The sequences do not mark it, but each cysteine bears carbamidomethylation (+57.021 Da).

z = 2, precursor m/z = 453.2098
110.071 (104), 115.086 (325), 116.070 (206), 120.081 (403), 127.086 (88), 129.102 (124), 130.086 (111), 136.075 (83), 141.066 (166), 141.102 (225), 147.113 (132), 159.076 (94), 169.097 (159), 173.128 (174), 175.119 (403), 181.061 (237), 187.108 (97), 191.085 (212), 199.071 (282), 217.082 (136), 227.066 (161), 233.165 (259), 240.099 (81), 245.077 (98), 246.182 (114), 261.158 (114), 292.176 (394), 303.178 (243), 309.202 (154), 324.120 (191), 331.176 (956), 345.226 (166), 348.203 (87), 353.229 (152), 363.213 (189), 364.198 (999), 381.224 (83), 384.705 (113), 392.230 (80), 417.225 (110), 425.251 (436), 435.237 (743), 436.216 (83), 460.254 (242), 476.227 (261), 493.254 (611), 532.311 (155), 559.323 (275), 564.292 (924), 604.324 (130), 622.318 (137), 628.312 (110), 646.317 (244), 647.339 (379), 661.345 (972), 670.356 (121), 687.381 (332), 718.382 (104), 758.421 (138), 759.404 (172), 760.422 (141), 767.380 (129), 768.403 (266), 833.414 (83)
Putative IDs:
1. EDPAW(kyn)QR (strong)
Calculated monoisotopic mass: 904.4039 Da; Error: +1.3 ppm; Intensity explained: 32%; Backbone bonds with an ion: 5 of 6; Taxon: Mycobacterium tuberculosis; Neutral mass: 904.405 Da
Ion assignments:
| m/z | ion |
|---|---|
| 175.119 | y_1 |
| 217.082 | a_2 |
| 227.066 | b_2-H2O |
| 245.077 | b_2 |
| 303.178 | y_2 |
| 324.120 | b_3-H2O |
| 331.176 | y_5++ |
| 476.227 | y_3-NH3 |
| 493.254 | y_3 |
| 564.292 | y_4 |
| 661.345 | y_5 |

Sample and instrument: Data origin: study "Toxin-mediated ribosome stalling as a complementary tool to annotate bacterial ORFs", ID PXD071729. Species of origin: Mycobacterium tuberculosis H37Rv. The peptides come from proteins digested with trypsin. Instrument = Orbitrap Eclipse.